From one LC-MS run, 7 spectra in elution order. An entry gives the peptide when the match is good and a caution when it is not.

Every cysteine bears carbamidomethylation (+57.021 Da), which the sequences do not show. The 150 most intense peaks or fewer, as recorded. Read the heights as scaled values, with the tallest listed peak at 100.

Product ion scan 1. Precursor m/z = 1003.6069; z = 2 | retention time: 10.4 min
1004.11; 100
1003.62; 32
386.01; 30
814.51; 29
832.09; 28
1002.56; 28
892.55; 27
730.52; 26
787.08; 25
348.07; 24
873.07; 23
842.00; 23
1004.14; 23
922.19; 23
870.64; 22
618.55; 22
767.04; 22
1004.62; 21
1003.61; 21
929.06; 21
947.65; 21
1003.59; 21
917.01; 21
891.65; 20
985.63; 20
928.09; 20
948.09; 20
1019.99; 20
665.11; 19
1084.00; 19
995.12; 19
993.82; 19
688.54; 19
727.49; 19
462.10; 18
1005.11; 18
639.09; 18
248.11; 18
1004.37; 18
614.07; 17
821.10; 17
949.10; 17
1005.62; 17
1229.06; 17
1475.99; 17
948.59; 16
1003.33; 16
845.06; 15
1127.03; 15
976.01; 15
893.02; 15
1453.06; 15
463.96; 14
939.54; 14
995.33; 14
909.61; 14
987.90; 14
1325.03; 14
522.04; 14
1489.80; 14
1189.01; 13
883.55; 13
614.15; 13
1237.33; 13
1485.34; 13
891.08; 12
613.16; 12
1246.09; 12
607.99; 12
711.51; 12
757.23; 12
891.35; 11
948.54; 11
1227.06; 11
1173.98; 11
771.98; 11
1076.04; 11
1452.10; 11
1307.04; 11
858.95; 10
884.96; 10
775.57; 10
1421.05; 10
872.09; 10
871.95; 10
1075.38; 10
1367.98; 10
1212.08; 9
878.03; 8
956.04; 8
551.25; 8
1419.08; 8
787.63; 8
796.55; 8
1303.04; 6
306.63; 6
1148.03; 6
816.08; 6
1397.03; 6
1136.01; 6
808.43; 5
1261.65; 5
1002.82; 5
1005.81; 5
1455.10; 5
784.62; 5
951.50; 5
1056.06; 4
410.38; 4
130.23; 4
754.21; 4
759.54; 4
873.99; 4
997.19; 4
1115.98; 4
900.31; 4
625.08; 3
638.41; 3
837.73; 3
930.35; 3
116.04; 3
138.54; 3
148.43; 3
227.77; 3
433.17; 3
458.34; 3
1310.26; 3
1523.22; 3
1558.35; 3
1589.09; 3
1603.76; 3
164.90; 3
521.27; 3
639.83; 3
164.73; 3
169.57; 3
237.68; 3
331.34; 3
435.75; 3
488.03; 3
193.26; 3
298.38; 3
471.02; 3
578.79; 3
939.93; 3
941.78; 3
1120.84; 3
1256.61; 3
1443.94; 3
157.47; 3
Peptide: unknown

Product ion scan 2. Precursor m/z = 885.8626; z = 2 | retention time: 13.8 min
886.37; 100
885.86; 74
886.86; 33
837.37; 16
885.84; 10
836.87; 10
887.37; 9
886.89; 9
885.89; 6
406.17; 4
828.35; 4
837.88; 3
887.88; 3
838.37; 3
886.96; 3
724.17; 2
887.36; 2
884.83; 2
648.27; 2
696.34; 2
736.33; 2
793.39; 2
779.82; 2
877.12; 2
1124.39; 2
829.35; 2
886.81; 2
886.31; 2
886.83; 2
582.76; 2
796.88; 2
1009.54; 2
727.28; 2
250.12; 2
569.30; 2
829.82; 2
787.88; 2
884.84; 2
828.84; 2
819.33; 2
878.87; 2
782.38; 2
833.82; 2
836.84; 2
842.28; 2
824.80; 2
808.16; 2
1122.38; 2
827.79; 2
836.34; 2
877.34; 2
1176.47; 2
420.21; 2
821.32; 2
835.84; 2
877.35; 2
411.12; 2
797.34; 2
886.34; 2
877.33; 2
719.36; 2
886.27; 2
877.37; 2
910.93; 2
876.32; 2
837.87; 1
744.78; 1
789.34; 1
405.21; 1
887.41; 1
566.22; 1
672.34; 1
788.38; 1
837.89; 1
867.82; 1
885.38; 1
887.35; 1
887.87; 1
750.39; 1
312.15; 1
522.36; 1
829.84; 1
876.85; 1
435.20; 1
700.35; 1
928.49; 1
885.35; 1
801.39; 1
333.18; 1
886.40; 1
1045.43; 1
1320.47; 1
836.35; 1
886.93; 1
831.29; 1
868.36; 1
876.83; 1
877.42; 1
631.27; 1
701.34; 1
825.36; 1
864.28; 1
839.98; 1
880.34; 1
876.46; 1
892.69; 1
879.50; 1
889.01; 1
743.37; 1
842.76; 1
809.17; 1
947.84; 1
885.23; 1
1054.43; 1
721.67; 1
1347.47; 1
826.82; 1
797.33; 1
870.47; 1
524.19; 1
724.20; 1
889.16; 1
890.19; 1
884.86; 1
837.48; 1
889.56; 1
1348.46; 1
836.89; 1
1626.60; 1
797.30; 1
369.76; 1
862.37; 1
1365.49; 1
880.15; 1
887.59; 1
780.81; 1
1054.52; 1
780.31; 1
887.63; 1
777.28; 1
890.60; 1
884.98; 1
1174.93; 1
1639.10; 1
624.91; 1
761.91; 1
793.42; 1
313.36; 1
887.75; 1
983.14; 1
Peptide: DPTHDVKT(ph)PNT(ph)ETR
Assignment confidence: 80%
Alternative assignments: DPTHDVKT(ph)PNTET(ph)R [10%]
Ions assigned, taking the likeliest candidate: 885.86 (p^2+), 837.37 (p-98^2+ M+1), 836.87 (p-98^2+), 828.35 (y13^2+), 838.37 (p-98^2+ M+3), 793.39 (b7), 779.82 (y12^2+), 819.33 (y13-18^2+), 877.35 (p-17^2+), 837.87 (p-98^2+ M+2), 405.21 (y3), 566.22 (b5), 876.85 (p-18^2+), 880.34 (y7-98), 1054.43 (b9-17), 797.33 (y6)

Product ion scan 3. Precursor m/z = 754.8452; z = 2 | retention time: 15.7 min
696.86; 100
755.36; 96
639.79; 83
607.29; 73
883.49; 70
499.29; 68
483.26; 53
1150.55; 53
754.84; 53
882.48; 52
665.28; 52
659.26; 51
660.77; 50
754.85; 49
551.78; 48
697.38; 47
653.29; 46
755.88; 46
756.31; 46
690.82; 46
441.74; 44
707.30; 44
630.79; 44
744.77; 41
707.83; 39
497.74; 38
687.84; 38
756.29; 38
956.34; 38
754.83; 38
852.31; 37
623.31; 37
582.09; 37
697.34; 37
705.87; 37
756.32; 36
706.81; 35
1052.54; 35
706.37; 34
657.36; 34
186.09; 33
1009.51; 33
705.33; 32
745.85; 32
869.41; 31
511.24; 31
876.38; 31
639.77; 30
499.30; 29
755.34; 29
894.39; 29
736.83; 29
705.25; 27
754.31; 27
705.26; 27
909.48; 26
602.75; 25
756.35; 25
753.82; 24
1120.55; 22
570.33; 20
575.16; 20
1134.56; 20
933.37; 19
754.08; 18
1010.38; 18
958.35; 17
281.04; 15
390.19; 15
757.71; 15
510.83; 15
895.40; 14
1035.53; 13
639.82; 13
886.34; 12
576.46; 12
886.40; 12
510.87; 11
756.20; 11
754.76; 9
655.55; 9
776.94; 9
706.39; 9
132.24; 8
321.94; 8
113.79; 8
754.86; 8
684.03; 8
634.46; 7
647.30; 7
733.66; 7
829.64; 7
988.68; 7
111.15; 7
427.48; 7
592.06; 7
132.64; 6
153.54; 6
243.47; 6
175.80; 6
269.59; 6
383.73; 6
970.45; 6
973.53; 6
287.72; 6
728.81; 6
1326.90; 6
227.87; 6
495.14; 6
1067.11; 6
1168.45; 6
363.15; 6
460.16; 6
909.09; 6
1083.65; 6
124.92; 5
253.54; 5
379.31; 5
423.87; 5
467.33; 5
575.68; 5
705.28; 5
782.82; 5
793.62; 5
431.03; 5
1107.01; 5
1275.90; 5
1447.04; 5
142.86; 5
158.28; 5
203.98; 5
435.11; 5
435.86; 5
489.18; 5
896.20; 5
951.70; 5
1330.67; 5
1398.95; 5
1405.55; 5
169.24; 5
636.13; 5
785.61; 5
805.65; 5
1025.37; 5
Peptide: ETQST(ph)PQSAPQVR
Assignment confidence: 70%
Alternative assignments: ETQS(ph)TPQSAPQVR [25%]
Ions assigned, taking the likeliest candidate: 639.79 (y11^2+), 483.26 (y9-98^2+), 882.48 (y8), 441.74 (y8^2+), 630.79 (y11-18^2+), 754.83 (p^2+), 852.31 (b7), 1052.54 (y10-98), 657.36 (y6), 745.85 (p-18^2+), 499.30 (y4), 570.33 (y5), 1010.38 (b9)

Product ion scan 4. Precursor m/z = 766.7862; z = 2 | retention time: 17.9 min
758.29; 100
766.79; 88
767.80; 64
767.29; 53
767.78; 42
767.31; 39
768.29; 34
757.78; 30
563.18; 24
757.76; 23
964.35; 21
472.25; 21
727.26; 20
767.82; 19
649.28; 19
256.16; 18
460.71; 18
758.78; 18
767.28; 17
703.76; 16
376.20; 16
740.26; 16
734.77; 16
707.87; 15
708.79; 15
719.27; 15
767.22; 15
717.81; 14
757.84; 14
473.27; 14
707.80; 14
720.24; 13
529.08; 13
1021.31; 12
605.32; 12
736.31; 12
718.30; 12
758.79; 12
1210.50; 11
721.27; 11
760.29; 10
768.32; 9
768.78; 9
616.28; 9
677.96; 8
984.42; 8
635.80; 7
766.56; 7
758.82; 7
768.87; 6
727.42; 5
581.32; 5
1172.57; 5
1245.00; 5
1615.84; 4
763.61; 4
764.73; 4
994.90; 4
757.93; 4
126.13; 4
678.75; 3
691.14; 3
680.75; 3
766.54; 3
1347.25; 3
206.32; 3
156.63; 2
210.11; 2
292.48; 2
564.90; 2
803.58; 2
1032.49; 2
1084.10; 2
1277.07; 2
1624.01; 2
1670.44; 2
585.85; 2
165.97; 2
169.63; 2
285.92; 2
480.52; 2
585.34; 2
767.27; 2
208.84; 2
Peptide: unassigned

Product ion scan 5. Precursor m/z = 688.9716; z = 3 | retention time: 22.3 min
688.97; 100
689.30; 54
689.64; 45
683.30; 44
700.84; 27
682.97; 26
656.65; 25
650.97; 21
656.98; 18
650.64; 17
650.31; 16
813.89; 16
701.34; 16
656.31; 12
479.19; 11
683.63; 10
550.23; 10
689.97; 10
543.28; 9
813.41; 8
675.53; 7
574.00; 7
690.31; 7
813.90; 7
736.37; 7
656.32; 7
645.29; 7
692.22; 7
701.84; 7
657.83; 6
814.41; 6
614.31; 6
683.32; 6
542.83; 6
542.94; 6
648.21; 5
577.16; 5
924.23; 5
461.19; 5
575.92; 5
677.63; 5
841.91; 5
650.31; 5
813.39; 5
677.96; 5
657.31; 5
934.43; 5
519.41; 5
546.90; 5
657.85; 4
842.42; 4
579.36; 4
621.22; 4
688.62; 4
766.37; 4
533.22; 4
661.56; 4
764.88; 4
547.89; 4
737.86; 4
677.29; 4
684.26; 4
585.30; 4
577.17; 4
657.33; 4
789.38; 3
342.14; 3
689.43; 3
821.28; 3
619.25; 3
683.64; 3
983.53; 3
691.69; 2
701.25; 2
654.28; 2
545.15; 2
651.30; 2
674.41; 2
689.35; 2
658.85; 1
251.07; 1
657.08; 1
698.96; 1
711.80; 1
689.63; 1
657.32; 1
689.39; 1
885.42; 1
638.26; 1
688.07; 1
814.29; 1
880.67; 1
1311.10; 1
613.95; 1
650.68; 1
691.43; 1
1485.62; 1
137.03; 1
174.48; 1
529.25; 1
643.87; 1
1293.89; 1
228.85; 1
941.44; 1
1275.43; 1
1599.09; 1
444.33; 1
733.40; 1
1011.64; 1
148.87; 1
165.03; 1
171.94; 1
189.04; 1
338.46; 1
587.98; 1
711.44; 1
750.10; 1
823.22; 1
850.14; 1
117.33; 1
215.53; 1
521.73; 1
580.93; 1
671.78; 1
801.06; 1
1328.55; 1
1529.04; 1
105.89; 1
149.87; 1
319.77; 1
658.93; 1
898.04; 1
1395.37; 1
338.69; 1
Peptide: QS(ph)SGPGASSGTSGDHGELVVR
Assignment confidence: 65%
Alternative assignments: QSS(ph)GPGASSGTSGDHGELVVR [25%]
Ions assigned, taking the likeliest candidate: 688.97 (p^3+), 689.30 (p^3+ M+1), 683.30 (p-17^3+), 700.84 (y14^2+), 682.97 (p-18^3+), 656.65 (p-98^3+ M+1), 656.98 (p-98^3+ M+2), 701.34 (y14^2+ M+1), 656.31 (p-98^3+), 683.63 (p-17^3+ M+1), 736.37 (y15^2+), 701.84 (y14^2+ M+2), 648.21 (b7-17), 577.16 (b6-17), 841.91 (y18^2+), 813.39 (y17^2+), 764.88 (y16^2+), 585.30 (y11^2+), 342.14 (b4-98), 821.28 (b9-18), 683.64 (p-17^3+ M+1), 654.28 (b8-98), 657.32 (p-98^3+ M+3), 885.42 (y19^2+)

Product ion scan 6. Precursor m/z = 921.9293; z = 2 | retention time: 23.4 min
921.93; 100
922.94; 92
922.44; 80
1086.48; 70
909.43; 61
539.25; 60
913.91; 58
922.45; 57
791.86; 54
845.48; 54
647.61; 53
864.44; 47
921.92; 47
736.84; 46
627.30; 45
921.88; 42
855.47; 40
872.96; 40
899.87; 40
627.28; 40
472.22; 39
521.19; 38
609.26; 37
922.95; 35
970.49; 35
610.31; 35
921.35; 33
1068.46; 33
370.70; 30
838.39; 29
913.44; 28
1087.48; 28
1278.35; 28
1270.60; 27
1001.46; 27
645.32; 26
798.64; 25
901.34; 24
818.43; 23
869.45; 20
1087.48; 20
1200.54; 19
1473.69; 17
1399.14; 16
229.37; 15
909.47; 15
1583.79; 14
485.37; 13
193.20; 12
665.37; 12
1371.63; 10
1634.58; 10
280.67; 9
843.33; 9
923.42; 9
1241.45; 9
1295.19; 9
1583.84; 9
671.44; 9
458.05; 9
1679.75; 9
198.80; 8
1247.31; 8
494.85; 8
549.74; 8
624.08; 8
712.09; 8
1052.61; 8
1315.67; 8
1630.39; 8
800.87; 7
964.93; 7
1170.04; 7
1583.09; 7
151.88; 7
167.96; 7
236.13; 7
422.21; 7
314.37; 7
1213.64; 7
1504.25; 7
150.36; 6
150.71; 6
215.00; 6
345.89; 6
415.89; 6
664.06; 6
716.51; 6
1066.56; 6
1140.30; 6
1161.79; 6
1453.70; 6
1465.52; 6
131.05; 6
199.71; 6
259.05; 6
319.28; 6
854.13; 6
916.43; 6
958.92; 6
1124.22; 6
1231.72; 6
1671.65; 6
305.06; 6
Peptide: QNQTTAIST(ph)PASSEISK
Assignment confidence: 35%
Alternative assignments: QNQTTAIS(ph)TPASSEISK [35%]; QNQTTAISTPASSEIS(ph)K [15%]
Ions assigned, taking the likeliest candidate: 921.93 (p^2+), 922.94 (p^2+ M+2), 922.44 (p^2+ M+1), 1086.48 (y10), 791.86 (y15-18^2+), 736.84 (y14^2+), 872.96 (p-98^2+), 627.28 (b6-17), 472.22 (b4), 1068.46 (y10-18), 1087.48 (y10 M+1), 1270.60 (y12), 818.43 (y8), 1087.48 (y10 M+1), 1371.63 (y13), 1679.75 (b16-17), 800.87 (y15^2+)

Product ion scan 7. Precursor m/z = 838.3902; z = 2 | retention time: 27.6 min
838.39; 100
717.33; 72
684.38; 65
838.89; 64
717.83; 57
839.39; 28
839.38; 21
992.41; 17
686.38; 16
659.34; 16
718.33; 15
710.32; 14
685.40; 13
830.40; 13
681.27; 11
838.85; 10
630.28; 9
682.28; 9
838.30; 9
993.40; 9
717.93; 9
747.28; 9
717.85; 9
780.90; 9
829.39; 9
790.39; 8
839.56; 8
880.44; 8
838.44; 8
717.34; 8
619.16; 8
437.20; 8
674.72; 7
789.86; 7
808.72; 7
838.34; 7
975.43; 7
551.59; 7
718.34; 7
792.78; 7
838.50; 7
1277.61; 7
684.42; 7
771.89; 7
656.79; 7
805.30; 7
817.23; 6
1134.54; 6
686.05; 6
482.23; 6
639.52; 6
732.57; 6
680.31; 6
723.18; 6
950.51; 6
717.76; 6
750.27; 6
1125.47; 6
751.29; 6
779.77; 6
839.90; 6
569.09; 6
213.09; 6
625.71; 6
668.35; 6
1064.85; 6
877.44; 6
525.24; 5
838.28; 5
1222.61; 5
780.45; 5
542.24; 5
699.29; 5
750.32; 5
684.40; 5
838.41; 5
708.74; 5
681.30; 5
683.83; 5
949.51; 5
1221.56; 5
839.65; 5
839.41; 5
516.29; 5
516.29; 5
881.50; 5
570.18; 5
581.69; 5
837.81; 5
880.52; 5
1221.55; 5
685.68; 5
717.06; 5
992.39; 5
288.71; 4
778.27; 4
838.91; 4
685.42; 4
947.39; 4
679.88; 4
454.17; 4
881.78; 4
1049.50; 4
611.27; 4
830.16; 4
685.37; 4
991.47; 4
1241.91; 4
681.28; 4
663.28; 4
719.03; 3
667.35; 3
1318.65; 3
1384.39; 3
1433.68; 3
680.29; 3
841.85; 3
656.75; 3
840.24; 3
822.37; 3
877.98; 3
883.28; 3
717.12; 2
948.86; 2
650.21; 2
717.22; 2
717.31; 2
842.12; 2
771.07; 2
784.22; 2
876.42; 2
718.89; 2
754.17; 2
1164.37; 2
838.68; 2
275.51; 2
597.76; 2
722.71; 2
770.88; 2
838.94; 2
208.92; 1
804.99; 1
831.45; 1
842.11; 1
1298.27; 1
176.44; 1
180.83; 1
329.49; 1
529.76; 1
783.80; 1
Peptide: ELPDSSS(ph)PVPANNIR
Assignment confidence: 80%
Alternative assignments: ELPDSS(ph)SPVPANNIR [15%]
Ions assigned, taking the likeliest candidate: 838.39 (p^2+), 717.33 (y13^2+), 684.38 (y6), 717.83 (y13^2+ M+1), 718.33 (y13^2+ M+2), 829.39 (p-18^2+), 437.20 (b4-18), 1134.54 (y10), 950.51 (y9-98 M+1), 668.35 (y13-98^2+), 542.24 (b5), 949.51 (y9-98), 1221.56 (y11), 516.29 (y4), 992.39 (b9), 778.27 (b7-18), 611.27 (b6-18), 991.47 (b10-98), 667.35 (y6-17)

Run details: The sample under study is from Homo sapiens. Experimental condition: strain: HEK293T; material: cell lysate; extract: TiO2 phosphopeptide enrichment; genotype: GFP only (control). Digestion of the proteins employed trypsin.